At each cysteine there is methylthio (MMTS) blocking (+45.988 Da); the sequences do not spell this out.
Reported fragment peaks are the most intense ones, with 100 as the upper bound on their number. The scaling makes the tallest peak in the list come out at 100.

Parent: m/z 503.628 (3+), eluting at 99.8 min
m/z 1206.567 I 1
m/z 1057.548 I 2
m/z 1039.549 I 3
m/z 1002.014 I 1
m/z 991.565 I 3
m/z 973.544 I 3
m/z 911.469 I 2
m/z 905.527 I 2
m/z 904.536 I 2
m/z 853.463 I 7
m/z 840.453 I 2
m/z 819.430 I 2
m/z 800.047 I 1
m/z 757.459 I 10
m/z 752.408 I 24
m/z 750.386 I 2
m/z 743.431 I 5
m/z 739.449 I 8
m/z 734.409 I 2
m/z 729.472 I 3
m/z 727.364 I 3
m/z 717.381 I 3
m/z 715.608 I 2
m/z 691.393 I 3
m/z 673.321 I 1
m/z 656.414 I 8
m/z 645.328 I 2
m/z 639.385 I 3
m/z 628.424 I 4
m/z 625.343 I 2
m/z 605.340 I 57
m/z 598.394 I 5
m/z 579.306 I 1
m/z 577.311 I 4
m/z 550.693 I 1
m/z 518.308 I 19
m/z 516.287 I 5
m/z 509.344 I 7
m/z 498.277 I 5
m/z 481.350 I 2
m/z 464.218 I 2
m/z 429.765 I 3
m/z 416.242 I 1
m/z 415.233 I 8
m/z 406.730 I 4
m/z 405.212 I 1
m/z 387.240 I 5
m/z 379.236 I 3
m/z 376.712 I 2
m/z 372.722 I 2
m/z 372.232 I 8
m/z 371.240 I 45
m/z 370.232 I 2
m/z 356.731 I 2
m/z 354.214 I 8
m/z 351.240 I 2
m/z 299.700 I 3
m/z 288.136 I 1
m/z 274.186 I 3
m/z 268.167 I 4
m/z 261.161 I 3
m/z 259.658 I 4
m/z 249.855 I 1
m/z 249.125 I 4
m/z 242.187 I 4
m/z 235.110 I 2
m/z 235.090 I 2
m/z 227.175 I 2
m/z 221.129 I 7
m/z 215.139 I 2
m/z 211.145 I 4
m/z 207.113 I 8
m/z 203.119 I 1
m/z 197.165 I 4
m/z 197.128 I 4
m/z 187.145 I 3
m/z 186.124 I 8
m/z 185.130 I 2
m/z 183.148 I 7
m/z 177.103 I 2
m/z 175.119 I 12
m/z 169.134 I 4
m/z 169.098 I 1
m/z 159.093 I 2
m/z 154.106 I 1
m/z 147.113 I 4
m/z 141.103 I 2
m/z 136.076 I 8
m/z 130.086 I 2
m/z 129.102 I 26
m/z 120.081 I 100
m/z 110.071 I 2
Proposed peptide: KLPLGFTFSFPVR
ID confidence: 99%
Modified residues: none | Backbone bonds with an ion: 10 of 12 | From protein: Hexokinase-4 (Gck, P17712) | Taxon: Rattus norvegicus
Peak annotations: imm(F) 120.081 | y5 605.340 | y3 371.240 | y6 752.408 | y4 518.308 | y1 175.119 | b7 757.459 | b6 656.414 | y3-NH3 354.214 | b7-H2O 739.449 | y3²⁺ 186.124 | int(PLGF) 415.233 | int(FS-CO) 207.113 | int(FT-CO) 221.129 | b5 509.344 | int(LP-CO) 183.148 | y7 853.463 | int(PLG) 268.167 | b2 242.187 | int(PV-CO) 169.134 | y4²⁺ 259.658 | int(LP) 211.145 | int(PV) 197.128 | y10-NH3²⁺ 577.311 | int(FT) 249.125 | b9-H2O 973.544 | y2 274.186 | b7²⁺ 379.236 | b9 991.565 | b6-NH3 639.385 | b8 904.536 | y6²⁺ 376.712 | b7-H2O²⁺ 370.232 | a5 481.350 | int(FS) 235.110 | y9 1057.548 | y11-H2O²⁺ 625.343

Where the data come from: Sample: Rattus norvegicus. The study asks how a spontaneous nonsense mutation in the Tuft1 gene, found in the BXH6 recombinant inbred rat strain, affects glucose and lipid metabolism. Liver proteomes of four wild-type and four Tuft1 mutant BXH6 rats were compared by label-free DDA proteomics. Conditions of this sample: strain: BXH6 recombinant inbred; material: liver; genotype: Tuft1 nonsense mutant. The peptides come from proteins digested with trypsin. Data were collected with HCD fragmentation on Orbitrap Exploris 480.